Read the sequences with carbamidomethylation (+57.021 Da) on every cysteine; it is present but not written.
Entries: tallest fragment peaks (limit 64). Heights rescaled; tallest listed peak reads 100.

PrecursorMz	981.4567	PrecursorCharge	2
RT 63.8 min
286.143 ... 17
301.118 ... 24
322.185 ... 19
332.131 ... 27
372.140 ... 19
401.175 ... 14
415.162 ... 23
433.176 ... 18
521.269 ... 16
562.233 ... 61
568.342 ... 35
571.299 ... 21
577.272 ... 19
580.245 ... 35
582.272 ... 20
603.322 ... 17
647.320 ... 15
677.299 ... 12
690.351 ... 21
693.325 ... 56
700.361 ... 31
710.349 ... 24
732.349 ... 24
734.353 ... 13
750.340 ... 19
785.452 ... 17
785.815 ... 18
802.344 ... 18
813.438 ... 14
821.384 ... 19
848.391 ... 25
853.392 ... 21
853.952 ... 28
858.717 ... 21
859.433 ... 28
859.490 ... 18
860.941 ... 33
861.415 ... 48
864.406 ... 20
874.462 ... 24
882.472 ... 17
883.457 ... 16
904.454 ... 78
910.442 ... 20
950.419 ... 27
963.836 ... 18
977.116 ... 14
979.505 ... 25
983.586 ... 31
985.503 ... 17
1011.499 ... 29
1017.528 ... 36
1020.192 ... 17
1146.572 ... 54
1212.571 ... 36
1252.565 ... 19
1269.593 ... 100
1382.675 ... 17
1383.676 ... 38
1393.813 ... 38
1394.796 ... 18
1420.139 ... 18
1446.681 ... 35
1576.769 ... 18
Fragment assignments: 322.185 [y2], 582.272 [y4], 910.442 [y7], 1011.499 [y8], 1212.571 [y10], 1269.593 [y11], 1382.675 [y12], 332.131 [b3], 433.176 [b4], 580.245 [b5], 693.325 [b6], 750.340 [b7], 864.406 [b8], 1252.565 [b12], 415.162 [b4-H2O], 562.233 [b5-H2O], 732.349 [b7-H2O]
Proposed sequence: (+42.01)-MASTFIGNSTSIQEMFR
Probability: 90%
Other candidates: none
PTMs: acetylation on the N-terminus | Elemental formula: C84H132N22O28S2 | Mass error: -1.8 ppm | Matched intensity: 32% | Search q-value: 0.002 | Measured neutral mass: 1960.899 Da

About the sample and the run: The sample was prepared from Arabidopsis thaliana. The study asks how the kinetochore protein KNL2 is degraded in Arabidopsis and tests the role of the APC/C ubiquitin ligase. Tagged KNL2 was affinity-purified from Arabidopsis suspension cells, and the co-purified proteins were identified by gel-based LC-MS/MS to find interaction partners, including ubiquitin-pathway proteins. Conditions of this sample: extract: IgG bead affinity purification, in-gel tryptic digest. Proteins were subjected to digestion with trypsin. The mass spectrometer used for acquisition was maXis.